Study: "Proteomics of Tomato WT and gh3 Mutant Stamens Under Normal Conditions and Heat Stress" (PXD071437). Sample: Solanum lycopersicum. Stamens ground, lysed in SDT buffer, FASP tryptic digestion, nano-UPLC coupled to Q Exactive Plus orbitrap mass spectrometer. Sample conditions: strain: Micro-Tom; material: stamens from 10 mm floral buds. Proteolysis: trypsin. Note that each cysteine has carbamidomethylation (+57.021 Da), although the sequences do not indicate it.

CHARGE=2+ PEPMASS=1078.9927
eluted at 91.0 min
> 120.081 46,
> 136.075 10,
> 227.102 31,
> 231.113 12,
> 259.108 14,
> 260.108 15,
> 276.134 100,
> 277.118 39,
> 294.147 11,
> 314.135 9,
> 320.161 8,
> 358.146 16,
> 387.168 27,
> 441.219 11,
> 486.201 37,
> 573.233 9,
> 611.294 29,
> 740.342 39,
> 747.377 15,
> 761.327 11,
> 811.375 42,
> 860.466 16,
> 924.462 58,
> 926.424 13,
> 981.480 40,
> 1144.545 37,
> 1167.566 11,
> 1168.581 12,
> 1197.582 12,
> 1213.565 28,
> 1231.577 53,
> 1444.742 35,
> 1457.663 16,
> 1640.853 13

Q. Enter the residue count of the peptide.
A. The peptide is 19 residues long.

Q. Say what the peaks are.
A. [(120.081, "imm(F)"), (136.075, "imm(Y)"), (227.102, "internal-PE"), (260.108, "internal-MQ"), (276.134, "y2-H2O"), (277.118, "y2-NH3"), (294.147, "y2"), (314.135, "internal-SPE"), (358.146, "internal-PEM"), (441.219, "y3"), (486.201, "internal-PEMQ"), (611.294, "b6"), (740.342, "b7"), (747.377, "b8-CH4SO"), (761.327, "internal-PEMQFQ"), (811.375, "b8"), (860.466, "b9-CH4SO"), (924.462, "b9"), (926.424, "y7"), (981.480, "b10"), (1144.545, "b11"), (1213.565, "b12-H2O"), (1231.577, "b12"), (1457.663, "b14")]

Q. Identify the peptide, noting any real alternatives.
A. AM[Oxidation]AAHLEALGYSPEMQFQF (0.99)

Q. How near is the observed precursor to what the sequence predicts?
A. By calculation the m/z is 1078.9926, which means an error of +0.1 ppm.

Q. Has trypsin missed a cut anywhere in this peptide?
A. None present.

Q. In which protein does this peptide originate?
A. NADH-cytochrome b5 reductase (LOC101262269, A0A3Q7IM46), residues 260 to 278.

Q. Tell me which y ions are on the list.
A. y2, y3 and y7.